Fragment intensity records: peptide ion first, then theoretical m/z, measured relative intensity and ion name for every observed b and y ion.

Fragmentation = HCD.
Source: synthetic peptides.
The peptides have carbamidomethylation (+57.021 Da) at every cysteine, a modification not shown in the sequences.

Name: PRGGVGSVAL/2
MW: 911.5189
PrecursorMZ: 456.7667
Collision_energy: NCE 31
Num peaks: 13
132.102 539 y1+
203.139 589 y2+
254.161 40 b2+
262.651 10 b6++
306.167 160 b7++
355.701 60 b8++
368.204 20 b4+
391.219 10 b9++
467.272 60 b5+
524.294 120 b6+
611.326 959 b7+
710.394 999 b8+
781.432 470 b9+

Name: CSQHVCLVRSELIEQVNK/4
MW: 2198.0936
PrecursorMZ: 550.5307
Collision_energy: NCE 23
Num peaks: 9
488.283 200 y4+
513.187 200 b4+
562.978 200 y14+++
617.325 599 y5+
678.811 200 b11++
680.362 400 y17+++
735.353 999 b12++
791.895 400 b13++
794.430 400 y13++

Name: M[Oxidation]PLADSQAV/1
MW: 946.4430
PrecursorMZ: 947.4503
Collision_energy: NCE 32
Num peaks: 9
245.095 779 b2+
358.180 999 b3+
429.217 549 b4+
544.244 460 b5+
590.278 80 y6+
631.276 220 b6+
759.334 120 b7+
800.415 130 y8+
830.371 130 b8+

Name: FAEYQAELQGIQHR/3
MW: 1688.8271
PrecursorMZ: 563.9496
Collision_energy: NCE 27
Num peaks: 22
175.119 80 y1+
219.113 509 b2+
312.178 100 y2+
348.155 150 b3+
426.246 80 y7++
440.236 160 y3+
490.767 50 y8++
511.219 30 b4+
526.286 230 y9++
553.320 50 y4+
590.315 260 y10++
610.342 320 y5+
639.277 40 b5+
671.847 569 y11++
710.314 30 b6+
736.368 999 y12++
738.401 210 y6+
771.887 559 y13++
839.357 60 b7+
851.485 160 y7+
980.527 120 y8+
1051.564 150 y9+

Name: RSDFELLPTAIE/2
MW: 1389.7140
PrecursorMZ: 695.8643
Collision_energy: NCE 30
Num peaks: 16
148.060 100 y1+
261.145 170 y2+
332.182 30 y3+
359.167 30 b3+
374.685 50 b6++
431.227 110 b7++
479.753 20 b8++
530.282 270 y5+
565.796 10 b10++
635.278 60 b5+
643.366 20 y6+
748.362 250 b6+
861.446 999 b7+
1059.547 70 b9+
1130.584 400 b10+
1243.668 40 b11+

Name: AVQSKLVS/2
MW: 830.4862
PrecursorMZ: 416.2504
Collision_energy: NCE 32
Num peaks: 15
106.050 759 y1+
171.113 999 b2+
205.118 140 y2+
299.171 310 b3+
318.202 40 y3+
331.198 50 y6++
380.732 40 y7++
386.203 170 b4+
446.297 330 y4+
514.298 210 b5+
533.329 579 y5+
627.382 619 b6+
661.388 500 y6+
726.451 80 b7+
760.456 20 y7+

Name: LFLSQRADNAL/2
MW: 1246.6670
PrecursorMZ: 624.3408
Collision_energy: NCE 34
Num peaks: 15
132.102 200 y1+
203.139 90 y2+
261.160 729 b2+
374.244 40 b3+
466.253 20 b8++
659.347 90 y6+
745.436 50 b6+
787.406 130 y7+
816.473 20 b7+
874.438 829 y8+
931.500 140 b8+
987.522 999 y9+
1045.542 130 b9+
1116.580 70 b10+
1134.590 190 y10+